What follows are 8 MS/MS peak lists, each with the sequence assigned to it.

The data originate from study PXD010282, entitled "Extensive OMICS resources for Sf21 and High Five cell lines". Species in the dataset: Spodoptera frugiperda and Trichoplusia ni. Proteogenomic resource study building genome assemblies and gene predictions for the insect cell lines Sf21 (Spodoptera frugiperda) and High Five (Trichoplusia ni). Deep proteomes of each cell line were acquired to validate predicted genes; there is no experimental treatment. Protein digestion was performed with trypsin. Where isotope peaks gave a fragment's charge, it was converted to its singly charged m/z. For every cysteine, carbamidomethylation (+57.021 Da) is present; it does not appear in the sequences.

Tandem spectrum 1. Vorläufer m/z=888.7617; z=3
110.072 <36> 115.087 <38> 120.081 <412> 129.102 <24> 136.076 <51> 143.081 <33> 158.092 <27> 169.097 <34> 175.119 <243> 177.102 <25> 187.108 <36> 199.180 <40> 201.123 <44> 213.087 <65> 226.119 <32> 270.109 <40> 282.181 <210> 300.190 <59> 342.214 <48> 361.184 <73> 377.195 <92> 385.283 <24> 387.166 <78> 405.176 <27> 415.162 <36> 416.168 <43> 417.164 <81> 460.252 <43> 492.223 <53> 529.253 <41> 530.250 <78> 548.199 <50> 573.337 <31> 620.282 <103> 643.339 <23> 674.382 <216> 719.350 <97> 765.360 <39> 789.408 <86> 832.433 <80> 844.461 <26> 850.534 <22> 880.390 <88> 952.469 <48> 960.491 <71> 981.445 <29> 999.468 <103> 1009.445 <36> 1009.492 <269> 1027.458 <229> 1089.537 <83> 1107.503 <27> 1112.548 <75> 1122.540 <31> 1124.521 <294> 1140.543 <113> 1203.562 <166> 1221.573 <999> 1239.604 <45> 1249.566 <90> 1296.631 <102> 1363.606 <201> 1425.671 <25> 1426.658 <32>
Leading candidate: AAQTANAHDFIVGFPN[Deamidated]GYDTLVGER
Chance of being right: 90%
PTMs: deamidation on N16
Calculated mass: 2663.2616 Da
Precursor error: +0.6 ppm
Order not shown by the fragments: Q3-H8, G23-E24
Annotated peaks:
  110.072 H immonium
  115.087 a2
  120.081 F immonium
  136.076 Y immonium
  143.081 b2
  158.092 y1-NH3
  175.119 y1
  213.087 int(PN[Deamidated])
  270.109 int(PN[Deamidated]G)
  361.184 y3
  460.252 y4
  548.199 int(PN[Deamidated]GYD)
  573.337 y5
  674.382 y6
  765.360 b8
  789.408 y7
  880.390 b9
  952.469 y8
  999.468 a10
  1009.445 b10-H2O
  1009.492 y9
  1027.458 b10
  1107.503 y10-NH3
  1112.548 a11
  1122.540 b11-H2O
  1124.521 y10
  1140.543 b11
  1203.562 y11-H2O
  1221.573 y11
  1239.604 b12
  1296.631 b13
  1425.671 y13

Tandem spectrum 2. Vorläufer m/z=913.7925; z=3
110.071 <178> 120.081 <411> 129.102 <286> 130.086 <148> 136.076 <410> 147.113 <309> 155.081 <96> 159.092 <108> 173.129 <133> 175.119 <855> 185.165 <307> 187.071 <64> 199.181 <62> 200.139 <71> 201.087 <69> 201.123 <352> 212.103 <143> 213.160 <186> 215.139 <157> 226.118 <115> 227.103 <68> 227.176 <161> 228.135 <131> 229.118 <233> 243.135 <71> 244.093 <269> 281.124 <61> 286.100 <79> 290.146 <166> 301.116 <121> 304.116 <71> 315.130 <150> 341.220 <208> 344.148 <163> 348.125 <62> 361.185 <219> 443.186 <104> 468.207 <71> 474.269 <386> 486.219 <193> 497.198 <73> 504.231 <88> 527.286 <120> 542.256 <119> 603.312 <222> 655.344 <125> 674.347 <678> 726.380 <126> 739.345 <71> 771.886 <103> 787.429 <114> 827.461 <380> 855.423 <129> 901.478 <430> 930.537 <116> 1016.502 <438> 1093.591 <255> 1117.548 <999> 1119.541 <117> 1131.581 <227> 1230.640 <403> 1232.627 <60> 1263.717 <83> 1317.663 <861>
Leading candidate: LVQDAQAELGNGPGASLTDNLAELADR as its M+1 isotope
Chance of being right: 98%
PTMs: none
Calculated mass: 2737.3519 Da
Order not shown by the fragments: L1-V2, D4-A5, L9-G12, P13-A15
Annotated peaks:
  155.081 int(GP)
  173.129 int(SL-CO)
  175.119 y1
  185.165 a2
  187.071 int(DA)
  200.139 int(VQ-CO)
  201.087 int(AE)
  201.123 int(SL)
  212.103 int(GPG)
  213.160 b2
  215.139 int(LT)
  226.118 int(PGA)
  228.135 int(VQ)
  243.135 int(EL)
  244.093 int(QD)
  290.146 y2
  315.130 int(QDA)
  341.220 b3
  361.185 y3
  443.186 int(QDAQ)
  474.269 y4
  527.286 b5
  603.312 y5
  655.344 b6
  674.347 y6
  726.380 b7
  771.886 y15++
  787.429 y7
  855.423 b8
  901.478 y8
  1016.502 y9
  1117.548 y10
  1230.640 y11
  1317.663 y12

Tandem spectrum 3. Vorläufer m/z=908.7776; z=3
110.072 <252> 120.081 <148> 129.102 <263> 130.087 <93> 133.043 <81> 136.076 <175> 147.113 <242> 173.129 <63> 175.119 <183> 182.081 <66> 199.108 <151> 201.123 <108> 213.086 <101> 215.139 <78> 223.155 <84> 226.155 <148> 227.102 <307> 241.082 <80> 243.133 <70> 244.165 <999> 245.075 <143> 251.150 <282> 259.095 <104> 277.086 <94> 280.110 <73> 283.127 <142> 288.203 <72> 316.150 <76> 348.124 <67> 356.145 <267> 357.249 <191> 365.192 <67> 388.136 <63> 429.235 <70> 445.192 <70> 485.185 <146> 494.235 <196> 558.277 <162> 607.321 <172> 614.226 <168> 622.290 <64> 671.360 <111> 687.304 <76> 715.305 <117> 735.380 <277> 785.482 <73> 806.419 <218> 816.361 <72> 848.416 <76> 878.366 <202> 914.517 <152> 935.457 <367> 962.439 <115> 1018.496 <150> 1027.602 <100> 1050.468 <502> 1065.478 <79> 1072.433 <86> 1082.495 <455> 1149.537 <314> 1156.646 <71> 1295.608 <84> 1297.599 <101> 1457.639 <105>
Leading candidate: LHNELQAEM[Oxidation]PEEEEIETDVIIPK as its M+2 isotope
Chance of being right: 99%
PTMs: oxidation on M9
Calculated mass: 2721.3055 Da
Order not shown by the fragments: L1-H2, P10-E13, T17-I20
Annotated peaks:
  110.072 H immonium
  129.102 y1-H2O
  130.087 y1-NH3
  147.113 y1
  199.108 int(PE-CO)
  215.139 int(EL-CO)
  223.155 a2
  226.155 y2-H2O
  227.102 int(PE)
  241.082 int(EE-H2O)
  243.133 int(EL)
  244.165 y2
  251.150 b2
  259.095 int(EE)
  277.086 int(EM[Oxidation])
  316.150 int(TDV)
  348.124 int(AEM[Oxidation])
  356.145 int(PEE)
  357.249 y3
  365.192 b3
  388.136 int(EEE)
  429.235 int(TDVI)
  445.192 int(ETDV)
  485.185 int(PEEE)
  494.235 b4
  607.321 b5
  614.226 int(PEEEE)
  735.380 b6
  785.482 y7
  806.419 b7
  914.517 y8
  935.457 b8
  1018.496 b9-CH4SO
  1027.602 y9
  1065.478 b9-NH3
  1082.495 b9
  1156.646 y10

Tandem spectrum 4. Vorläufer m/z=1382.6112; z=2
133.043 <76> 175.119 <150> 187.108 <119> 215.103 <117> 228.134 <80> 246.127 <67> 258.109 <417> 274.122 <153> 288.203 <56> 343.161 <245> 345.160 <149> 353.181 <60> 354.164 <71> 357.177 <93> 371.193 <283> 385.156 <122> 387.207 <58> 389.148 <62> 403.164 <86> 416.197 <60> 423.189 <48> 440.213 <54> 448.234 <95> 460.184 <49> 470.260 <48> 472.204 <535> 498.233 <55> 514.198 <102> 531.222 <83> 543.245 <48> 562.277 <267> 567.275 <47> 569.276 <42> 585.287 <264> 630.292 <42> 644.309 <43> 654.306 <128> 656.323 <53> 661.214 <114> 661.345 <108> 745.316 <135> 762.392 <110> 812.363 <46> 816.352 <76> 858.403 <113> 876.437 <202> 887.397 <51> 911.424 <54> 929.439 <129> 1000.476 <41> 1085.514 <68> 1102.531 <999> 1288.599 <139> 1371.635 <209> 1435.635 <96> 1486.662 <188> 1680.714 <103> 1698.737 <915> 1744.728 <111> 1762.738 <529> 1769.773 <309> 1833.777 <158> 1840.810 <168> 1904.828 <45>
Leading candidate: DVQELCLAAPDDM[Oxidation]GEPENTVNCLR as its M+2 isotope
Chance of being right: 99%
PTMs: oxidation on M13
Calculated mass: 2761.1993 Da
Order not shown by the fragments: D1-V2, P10-D12, G14-E15, P16-E17
Annotated peaks:
  133.043 C(cam) immonium
  175.119 y1
  187.108 a2
  215.103 b2
  228.134 int(VQ)
  246.127 int(LC-CO)
  258.109 int(QE)
  274.122 int(LC)
  288.203 y2
  343.161 b3
  345.160 int(CLA)
  353.181 int(QEL-H2O)
  357.177 int(VQE)
  371.193 int(QEL)
  385.156 int(ELC-H2O)
  387.207 int(LCL)
  403.164 int(ELC)
  416.197 int(CLAA)
  448.234 y3
  470.260 int(VQEL)
  472.204 b4
  531.222 int(QELC)
  562.277 y4
  567.275 b5-H2O
  585.287 b5
  661.214 int(PDDM[Oxidation]GE)
  661.345 y5
  745.316 b6
  762.392 y6
  858.403 b7
  876.437 y7
  911.424 b8-H2O
  929.439 b8
  1000.476 b9
  1085.514 y9-NH3
  1102.531 y9
  1288.599 y11
  1371.635 y12-CH4SO
  1435.635 y12
  1486.662 y13-CH4SO
  1698.737 y15-CH4SO
  1744.728 y15-H2O
  1762.738 y15
  1769.773 y16-CH4SO
  1833.777 y16
  1840.810 y17-CH4SO
  1904.828 y17

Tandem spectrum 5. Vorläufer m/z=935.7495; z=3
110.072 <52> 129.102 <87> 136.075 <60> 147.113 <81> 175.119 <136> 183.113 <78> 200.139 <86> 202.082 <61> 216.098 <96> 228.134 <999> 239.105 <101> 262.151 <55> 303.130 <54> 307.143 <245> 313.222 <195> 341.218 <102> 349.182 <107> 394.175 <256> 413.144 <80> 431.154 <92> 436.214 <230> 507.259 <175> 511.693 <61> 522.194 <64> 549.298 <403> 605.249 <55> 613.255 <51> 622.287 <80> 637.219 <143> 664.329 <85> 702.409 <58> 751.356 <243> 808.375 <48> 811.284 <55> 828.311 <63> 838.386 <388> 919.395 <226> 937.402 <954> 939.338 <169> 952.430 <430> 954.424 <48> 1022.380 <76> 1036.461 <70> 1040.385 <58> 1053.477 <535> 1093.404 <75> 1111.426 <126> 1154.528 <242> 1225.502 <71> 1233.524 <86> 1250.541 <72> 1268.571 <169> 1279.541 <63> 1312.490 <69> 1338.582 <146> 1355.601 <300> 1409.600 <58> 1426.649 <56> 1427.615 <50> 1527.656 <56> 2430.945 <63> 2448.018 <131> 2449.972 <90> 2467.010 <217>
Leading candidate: GGLLPNGDHDSSQTASNTTNSSDLSSSR
Chance of being right: 90%
PTMs: none
Calculated mass: 2804.2445 Da
Precursor error: -6.4 ppm
Order not shown by the fragments: G1-L3, P5-T14
Annotated peaks:
  110.072 H immonium
  175.119 y1
  200.139 a3
  202.082 int(SN)
  216.098 int(SQ)
  228.134 b3
  262.151 y2
  303.130 int(SSQ)
  313.222 a4
  341.218 b4
  349.182 y3
  436.214 y4
  549.298 y5
  664.329 y6
  751.356 y7
  838.386 y8
  952.430 y9
  1036.461 y10-NH3
  1053.477 y10
  1154.528 y11
  1268.571 y12
  1338.582 y13-NH3
  1355.601 y13
  1409.600 y14-NH3
  1426.649 y14
  2448.018 y24-NH3

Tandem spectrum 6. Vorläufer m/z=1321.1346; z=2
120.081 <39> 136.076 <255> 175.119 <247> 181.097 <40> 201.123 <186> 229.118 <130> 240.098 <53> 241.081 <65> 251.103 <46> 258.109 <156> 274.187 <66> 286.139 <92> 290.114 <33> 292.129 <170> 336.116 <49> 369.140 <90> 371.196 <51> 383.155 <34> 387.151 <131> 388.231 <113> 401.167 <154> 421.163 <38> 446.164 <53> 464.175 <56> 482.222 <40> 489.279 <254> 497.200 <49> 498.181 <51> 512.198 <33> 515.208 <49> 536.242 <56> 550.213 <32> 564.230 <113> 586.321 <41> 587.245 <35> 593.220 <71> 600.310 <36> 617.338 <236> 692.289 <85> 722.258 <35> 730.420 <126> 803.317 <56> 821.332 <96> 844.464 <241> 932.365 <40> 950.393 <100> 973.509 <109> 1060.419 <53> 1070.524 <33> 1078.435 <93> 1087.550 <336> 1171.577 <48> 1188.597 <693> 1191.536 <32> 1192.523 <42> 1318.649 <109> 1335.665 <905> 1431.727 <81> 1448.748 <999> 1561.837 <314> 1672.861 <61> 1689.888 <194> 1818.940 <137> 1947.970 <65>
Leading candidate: DIGDYQEEQILFTNENLQTNVR as its M+2 isotope
Chance of being right: 99%
PTMs: none
Calculated mass: 2638.2511 Da
Order not shown by the fragments: D1-I2
Annotated peaks:
  120.081 F immonium
  136.076 Y immonium
  175.119 y1
  201.123 a2
  229.118 b2
  240.098 int(QE-H2O)
  258.109 int(QE)
  274.187 y2
  286.139 b3
  292.129 int(YQ)
  336.116 int(GDY)
  369.140 int(QEE-H2O)
  383.155 b4-H2O
  387.151 int(QEE)
  388.231 y3
  401.167 b4
  464.175 int(GDYQ)
  489.279 y4
  515.208 int(QEEQ)
  550.213 int(YQEE)
  564.230 b5
  600.310 y5-NH3
  617.338 y5
  692.289 b6
  730.420 y6
  803.317 b7-H2O
  821.332 b7
  844.464 y7
  932.365 b8-H2O
  973.509 y8
  1060.419 b9-H2O
  1070.524 y9-NH3
  1078.435 b9
  1087.550 y9
  1171.577 y10-NH3
  1188.597 y10
  1318.649 y11-NH3
  1335.665 y11
  1431.727 y12-NH3
  1448.748 y12
  1561.837 y13
  1672.861 y14-NH3
  1689.888 y14
  1818.940 y15
  1947.970 y16

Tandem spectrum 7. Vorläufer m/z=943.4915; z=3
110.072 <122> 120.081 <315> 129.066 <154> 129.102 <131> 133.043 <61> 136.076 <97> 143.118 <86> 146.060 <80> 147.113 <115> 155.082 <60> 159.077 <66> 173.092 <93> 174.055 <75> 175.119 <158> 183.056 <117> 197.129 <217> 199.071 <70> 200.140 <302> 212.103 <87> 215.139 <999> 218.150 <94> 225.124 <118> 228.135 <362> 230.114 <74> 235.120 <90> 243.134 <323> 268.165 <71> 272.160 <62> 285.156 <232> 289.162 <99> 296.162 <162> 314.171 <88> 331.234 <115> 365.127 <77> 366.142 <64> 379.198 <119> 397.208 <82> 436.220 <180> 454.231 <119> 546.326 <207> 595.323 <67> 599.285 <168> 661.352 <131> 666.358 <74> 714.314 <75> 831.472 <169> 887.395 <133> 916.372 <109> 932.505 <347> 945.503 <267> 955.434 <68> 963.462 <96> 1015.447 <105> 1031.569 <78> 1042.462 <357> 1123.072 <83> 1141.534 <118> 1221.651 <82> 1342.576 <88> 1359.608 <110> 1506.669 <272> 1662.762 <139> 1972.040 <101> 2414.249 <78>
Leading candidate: EIATGIANSPHLQQFW[Trp->Kynurenin]VTGIDSQLAK
Chance of being right: 90%
PTMs: oxidation to kynurenine on W16
Calculated mass: 2827.4505 Da
Precursor error: +0.8 ppm
Order not shown by the fragments: E1-I2, G5-S9, P10-F15, T18-I20, S22-Q23
Annotated peaks:
  110.072 H immonium
  120.081 F immonium
  129.102 y1-H2O
  147.113 y1
  155.082 int(AT-H2O)
  159.077 int(TG)
  173.092 int(AT)
  200.140 y2-H2O
  212.103 int(ATG-H2O)
  215.139 a2
  218.150 y2
  225.124 b2-H2O
  230.114 int(ATG)
  235.120 int(PH)
  243.134 b2
  272.160 int(TGI)
  296.162 b3-H2O
  314.171 b3
  331.234 y3
  397.208 b4-H2O
  454.231 b5-H2O
  546.326 y5
  661.352 y6
  932.505 y9
  1031.569 y10
  1221.651 y11
  1972.040 y17
  2414.249 y22

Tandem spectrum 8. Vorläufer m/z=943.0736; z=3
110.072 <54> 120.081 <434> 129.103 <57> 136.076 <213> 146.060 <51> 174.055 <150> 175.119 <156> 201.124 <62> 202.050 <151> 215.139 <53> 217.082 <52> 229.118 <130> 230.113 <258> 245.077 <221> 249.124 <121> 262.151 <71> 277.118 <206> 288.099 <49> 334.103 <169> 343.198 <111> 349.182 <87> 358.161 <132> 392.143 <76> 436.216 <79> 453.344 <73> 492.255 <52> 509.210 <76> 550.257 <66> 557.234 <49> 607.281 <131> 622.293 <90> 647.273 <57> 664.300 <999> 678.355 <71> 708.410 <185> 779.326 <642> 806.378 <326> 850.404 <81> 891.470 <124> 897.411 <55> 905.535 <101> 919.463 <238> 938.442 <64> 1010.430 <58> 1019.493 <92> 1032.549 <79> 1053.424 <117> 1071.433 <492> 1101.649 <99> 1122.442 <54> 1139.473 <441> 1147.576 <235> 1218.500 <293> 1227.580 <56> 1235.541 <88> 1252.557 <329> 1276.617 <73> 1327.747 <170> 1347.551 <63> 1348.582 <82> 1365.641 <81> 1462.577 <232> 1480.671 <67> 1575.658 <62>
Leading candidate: W[Dioxidation]DPSIGHGQEIIDEFEYDGGNSSSR
Chance of being right: 90%
PTMs: dioxidation on W1
Calculated mass: 2826.2005 Da
Precursor error: -0.5 ppm
Order not shown by the fragments: W1-D2, P3-Q9, E16-Y17
Annotated peaks:
  110.072 H immonium
  120.081 F immonium
  136.076 Y immonium
  175.119 y1
  201.124 int(SI)
  217.082 int(DE-CO)
  229.118 int(ID)
  245.077 int(DE)
  249.124 int(EF-CO)
  262.151 y2
  277.118 int(EF)
  334.103 b2
  349.182 y3
  358.161 int(IDE)
  392.143 int(DEF)
  436.216 y4
  492.255 int(PSIGH)
  550.257 y5
  607.281 y6
  647.273 y7-NH3
  664.300 y7
  779.326 y8
  1010.430 b9
  1053.424 y10-H2O
  1071.433 y10
  1122.442 b10-NH3
  1139.473 b10
  1218.500 y11
  1235.541 b11-NH3
  1252.557 b11
  1347.551 y12
  1365.641 b12
  1462.577 y13
  1480.671 b13
  1575.658 y14